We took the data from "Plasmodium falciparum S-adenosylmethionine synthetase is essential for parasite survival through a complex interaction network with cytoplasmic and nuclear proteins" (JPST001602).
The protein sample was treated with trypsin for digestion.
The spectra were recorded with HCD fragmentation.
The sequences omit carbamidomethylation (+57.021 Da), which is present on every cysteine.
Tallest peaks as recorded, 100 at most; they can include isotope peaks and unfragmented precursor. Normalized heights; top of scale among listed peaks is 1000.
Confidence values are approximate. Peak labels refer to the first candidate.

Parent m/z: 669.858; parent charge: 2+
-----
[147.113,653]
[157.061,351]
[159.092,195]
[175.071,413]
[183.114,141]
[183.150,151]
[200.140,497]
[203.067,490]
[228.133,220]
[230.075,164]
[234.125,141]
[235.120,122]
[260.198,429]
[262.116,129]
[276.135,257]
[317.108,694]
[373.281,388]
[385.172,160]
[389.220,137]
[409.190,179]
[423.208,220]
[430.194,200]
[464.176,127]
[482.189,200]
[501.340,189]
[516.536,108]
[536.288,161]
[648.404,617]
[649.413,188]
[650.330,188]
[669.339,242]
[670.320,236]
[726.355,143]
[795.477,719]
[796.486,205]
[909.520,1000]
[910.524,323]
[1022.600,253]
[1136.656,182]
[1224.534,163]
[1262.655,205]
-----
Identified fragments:
ion	m/z
y1 +K	147.113
y2 +L	260.198
y3 +L	373.281
y4 +Q	501.340
y5 +F	648.404
y6 +F	795.477
y7 +N	909.520
y8 +L	1022.600
y9 +N	1136.656
b2 +SD	203.067
b3 +N	317.108
b4 +L	430.194
a2	175.071
NL-CO internal	200.140
NL internal	228.133
DN internal	230.075
FQ internal	276.135
FQL internal	389.220
NFF internal	409.190
FFQL internal	536.288
y5 iso1	649.413
y6 iso1	796.486
y7 iso1	910.524
Rank 1: SDNLNFFQLLK [confident, 99%]
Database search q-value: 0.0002; Measured neutral mass: 1337.701 Da